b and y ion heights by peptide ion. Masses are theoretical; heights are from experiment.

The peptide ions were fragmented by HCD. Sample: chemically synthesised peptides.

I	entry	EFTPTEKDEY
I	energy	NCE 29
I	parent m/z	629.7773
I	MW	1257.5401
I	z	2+
m/z | I | assignment
182.081 | 31 | y1
277.118 | 38 | b2
378.166 | 10 | b3
392.672 | 2 | y6++
441.198 | 76 | y7++
491.722 | 18 | y8++
554.246 | 15 | y4
683.288 | 14 | y5
784.336 | 20 | y6
881.389 | 100 | y7
982.436 | 27 | y8
1077.474 | 7 | b9
//

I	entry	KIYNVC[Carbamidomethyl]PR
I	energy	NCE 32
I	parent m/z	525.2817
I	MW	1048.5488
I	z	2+
m/z | I | assignment
175.119 | 1 | y1
242.186 | 6 | b2
272.172 | 5 | y2
404.692 | 1 | y6++
405.250 | 2 | b3
432.202 | 8 | y3
438.226 | 1 | b7++
461.234 | 1 | y7++
519.293 | 1 | b4
531.271 | 9 | y4
618.361 | 1 | b5
645.314 | 20 | y5
778.392 | 1 | b6
808.377 | 100 | y6
921.461 | 34 | y7
//

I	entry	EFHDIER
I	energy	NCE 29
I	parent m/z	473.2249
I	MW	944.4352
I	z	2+
m/z | I | assignment
175.119 | 14 | y1
277.118 | 1 | b2
304.162 | 7 | y2
335.169 | 100 | y5++
408.704 | 15 | y6++
414.177 | 6 | b3
417.246 | 23 | y3
529.204 | 2 | b4
532.273 | 60 | y4
642.288 | 1 | b5
669.331 | 30 | y5
771.331 | 1 | b6
816.400 | 1 | y6
//

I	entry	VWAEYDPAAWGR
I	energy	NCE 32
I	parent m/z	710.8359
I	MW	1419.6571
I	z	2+
m/z | I | assignment
175.119 | 4 | y1
232.140 | 6 | y2
286.155 | 39 | b2
329.177 | 2 | y6++
357.192 | 12 | b3
418.220 | 5 | y3
468.222 | 1 | y8++
486.235 | 3 | b4
489.257 | 3 | y4
560.294 | 2 | y5
649.298 | 1 | b5
657.347 | 100 | y6
661.302 | 1 | y11++
764.325 | 1 | b6
772.374 | 13 | y7
935.437 | 18 | y8
1064.480 | 17 | y9
1135.517 | 47 | y10
1321.596 | 2 | y11
//

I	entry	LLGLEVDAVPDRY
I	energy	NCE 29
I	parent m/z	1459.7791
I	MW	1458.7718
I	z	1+
m/z | I | assignment
284.197 | 1 | b3
338.182 | 56 | y2
526.324 | 2 | b5
550.262 | 12 | y4
625.392 | 1 | b6
649.330 | 4 | y5
720.367 | 100 | y6
740.419 | 2 | b7
811.456 | 8 | b8
835.394 | 4 | y7
910.524 | 6 | b9
934.463 | 14 | y8
1063.505 | 1 | y9
1176.589 | 1 | y10
1233.611 | 6 | y11
1278.705 | 6 | b12
1346.695 | 1 | y12
//

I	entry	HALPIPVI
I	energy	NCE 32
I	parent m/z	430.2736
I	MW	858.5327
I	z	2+
m/z | I | assignment
132.102 | 19 | y1
209.103 | 30 | b2
231.170 | 6 | y2
322.187 | 41 | b3
328.223 | 12 | y3
419.240 | 22 | b4
532.324 | 100 | b5
//

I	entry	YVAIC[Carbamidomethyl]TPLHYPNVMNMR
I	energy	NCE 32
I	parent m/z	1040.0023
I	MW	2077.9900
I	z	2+
m/z | I | assignment
175.119 | 8 | y1
263.139 | 48 | b2
306.159 | 2 | y2
334.176 | 70 | b3
420.202 | 6 | y3
447.260 | 9 | b4
551.243 | 8 | y4
581.268 | 11 | y9++
607.291 | 3 | b5
650.311 | 3 | y5
686.337 | 16 | y11++
708.339 | 4 | b6
736.860 | 7 | y12++
764.354 | 4 | y6
816.876 | 11 | y13++
861.407 | 100 | y7
873.418 | 11 | y14++
908.936 | 17 | y15++
918.475 | 2 | b8
958.471 | 2 | y16++
1024.470 | 61 | y8
1055.534 | 13 | b9
1161.529 | 35 | y9
1218.598 | 12 | b10
1274.613 | 7 | y10
1371.666 | 84 | y11
1429.693 | 4 | b12
1472.714 | 19 | y12
1528.762 | 1 | b13
1632.744 | 29 | y13
1659.802 | 1 | b14
1745.828 | 4 | y14
1816.865 | 4 | y15
1904.886 | 1 | b16
//

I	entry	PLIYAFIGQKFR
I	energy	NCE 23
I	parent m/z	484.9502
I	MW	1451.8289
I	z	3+
m/z | I | assignment
175.119 | 2 | y1
211.144 | 35 | b2
318.185 | 5 | y5++
322.187 | 3 | y2
324.228 | 7 | b3
374.727 | 4 | y6++
448.261 | 5 | y7++
450.282 | 2 | y3
483.780 | 13 | y8++
487.292 | 2 | b4
558.329 | 5 | b5
565.311 | 44 | y9++
578.341 | 3 | y4
621.853 | 100 | y10++
635.362 | 16 | y5
678.395 | 31 | y11++
705.397 | 7 | b6
748.446 | 4 | y6
895.515 | 1 | y7
966.552 | 2 | y8
//

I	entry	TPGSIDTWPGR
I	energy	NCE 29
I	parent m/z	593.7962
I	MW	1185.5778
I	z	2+
m/z | I | assignment
175.119 | 4 | y1
199.108 | 18 | b2
232.140 | 4 | y2
256.129 | 8 | b3
329.193 | 35 | y3
343.161 | 14 | b4
456.245 | 4 | b5
515.273 | 14 | y4
543.272 | 100 | y10++
571.272 | 7 | b6
616.320 | 36 | y5
672.320 | 1 | b7
731.347 | 54 | y6
844.431 | 26 | y7
858.399 | 2 | b8
931.463 | 20 | y8
988.485 | 60 | y9
1085.537 | 5 | y10
//

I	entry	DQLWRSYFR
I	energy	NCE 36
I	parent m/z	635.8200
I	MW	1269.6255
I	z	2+
m/z | I | assignment
175.119 | 36 | y1
244.093 | 55 | b2
322.187 | 5 | y2
357.177 | 10 | b3
364.696 | 2 | y5++
457.735 | 4 | y6++
485.251 | 5 | y3
514.277 | 5 | y7++
543.256 | 1 | b4
572.283 | 25 | y4
578.307 | 100 | y8++
699.357 | 4 | b5
728.384 | 1 | y5
786.389 | 3 | b6
914.463 | 2 | y6
949.453 | 7 | b7
1096.521 | 6 | b8
//

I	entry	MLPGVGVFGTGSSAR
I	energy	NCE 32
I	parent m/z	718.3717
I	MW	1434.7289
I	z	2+
m/z | I | assignment
175.119 | 13 | y1
245.132 | 7 | b2
333.188 | 2 | y3
391.693 | 1 | y8++
399.206 | 3 | b4
420.220 | 1 | y4
477.242 | 6 | y5
547.783 | 1 | y12++
578.289 | 6 | y6
596.309 | 100 | y13++
635.311 | 26 | y7
652.852 | 2 | y14++
654.364 | 1 | b7
782.379 | 48 | y8
881.448 | 10 | y9
938.469 | 46 | y10
1037.537 | 7 | y11
1094.559 | 13 | y12
1103.555 | 1 | b12
1191.612 | 26 | y13
//

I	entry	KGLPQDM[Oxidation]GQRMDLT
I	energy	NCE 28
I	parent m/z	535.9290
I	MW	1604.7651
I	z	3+
m/z | I | assignment
120.066 | 83 | y1
233.150 | 5 | y2
299.208 | 14 | b3
320.177 | 5 | b6++
393.694 | 2 | b7++
564.285 | 8 | b10++
629.805 | 3 | b11++
635.318 | 4 | y5
639.346 | 15 | b6
654.290 | 3 | y11++
687.319 | 100 | b12++
743.861 | 75 | b13++
820.398 | 7 | y7
//